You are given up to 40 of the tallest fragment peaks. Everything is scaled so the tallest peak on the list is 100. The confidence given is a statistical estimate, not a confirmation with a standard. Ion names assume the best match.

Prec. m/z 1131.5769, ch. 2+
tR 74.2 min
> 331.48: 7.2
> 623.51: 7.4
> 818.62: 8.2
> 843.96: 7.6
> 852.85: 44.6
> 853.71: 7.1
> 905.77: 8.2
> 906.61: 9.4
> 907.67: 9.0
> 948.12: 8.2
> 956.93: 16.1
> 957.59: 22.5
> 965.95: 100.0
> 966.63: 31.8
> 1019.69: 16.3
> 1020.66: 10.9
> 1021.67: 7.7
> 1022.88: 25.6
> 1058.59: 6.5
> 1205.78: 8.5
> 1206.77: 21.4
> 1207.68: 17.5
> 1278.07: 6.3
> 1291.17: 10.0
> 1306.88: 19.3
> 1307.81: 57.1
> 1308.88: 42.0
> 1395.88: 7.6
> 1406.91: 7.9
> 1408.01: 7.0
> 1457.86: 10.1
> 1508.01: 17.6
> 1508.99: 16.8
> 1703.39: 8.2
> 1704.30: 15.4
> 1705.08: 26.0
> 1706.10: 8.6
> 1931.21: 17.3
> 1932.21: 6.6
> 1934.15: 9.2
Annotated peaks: 331.48 = y3 +GVR; 818.62 = y8; 905.77 = y9 +S; 1019.69 = y10 +N; 1205.78 = y11 +W; 1306.88 = y12 +T; 1020.66 = y10 M+1
Peptide: GYLPEPVTVTWNSGTLTN[Deamidated]GVR
Certainty: low, 40%
Runners-up: none of these [low, 60%]
Precursor neutral mass: 2261.139 Da

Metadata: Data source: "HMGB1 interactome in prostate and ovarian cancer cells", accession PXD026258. The biological material was derived from Homo sapiens. Sample details: material: cancer cells. Proteolytic enzyme: trypsin. Spectra were recorded on LTQ Orbitrap Velos using CID fragmentation. Low-resolution MS/MS; allow 0.5 m/z on fragment masses.